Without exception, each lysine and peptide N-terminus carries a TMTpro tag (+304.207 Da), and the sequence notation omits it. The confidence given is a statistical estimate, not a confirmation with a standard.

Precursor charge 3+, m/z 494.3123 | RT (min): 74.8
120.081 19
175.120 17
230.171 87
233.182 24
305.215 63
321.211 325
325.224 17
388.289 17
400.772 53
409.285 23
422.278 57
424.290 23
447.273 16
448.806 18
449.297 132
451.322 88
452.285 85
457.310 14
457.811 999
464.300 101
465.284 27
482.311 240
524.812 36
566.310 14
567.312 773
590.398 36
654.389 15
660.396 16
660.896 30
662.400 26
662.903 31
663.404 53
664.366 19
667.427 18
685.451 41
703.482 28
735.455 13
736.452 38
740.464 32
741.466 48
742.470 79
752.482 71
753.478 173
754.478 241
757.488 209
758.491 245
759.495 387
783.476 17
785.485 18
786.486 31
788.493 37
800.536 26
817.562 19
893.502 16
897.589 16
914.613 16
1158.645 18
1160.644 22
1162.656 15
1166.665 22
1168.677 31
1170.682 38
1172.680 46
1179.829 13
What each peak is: 451.32 y1; 817.56 y4; 409.29 y4²⁺; 914.61 y5; 457.81 y5²⁺; 452.29 b1; 567.31 b2; 664.37 b3; 590.40 y2-NH3; 703.48 y3-NH3; 800.54 y4-NH3; 400.77 y4-NH3²⁺; 897.59 y5-NH3; 449.30 y5-NH3²⁺; 424.29 a1; 464.30 int(PPLR); 120.08 immonium F; 305.22 whole tag
Ranked matches: {"FDPPLRK": "90%"}
Chemical formula: C57[13C]14H115N13[15N]4O16
Monoisotopic mass: 1479.9059 Da
Error: +6.2 ppm
Share of listed intensity explained: 46%
Cleavages seen: 4 of 6
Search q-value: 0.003
Protein: Mitogen-activated protein kinase kinase kinase kinase 3 (Map4k3, Q99JP0)
Location: 338-344
Precursor neutral mass: 1479.915 Da
Order taken from the database: P4-R6

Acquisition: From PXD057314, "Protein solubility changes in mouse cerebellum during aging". Sample origin: Mus musculus. Experimental condition: run type: fraction series; material: cerebellum; fraction: 20. The proteins had been digested by trypsin. Tandem mass spectra were obtained on Orbitrap Exploris 480 by means of HCD fragmentation.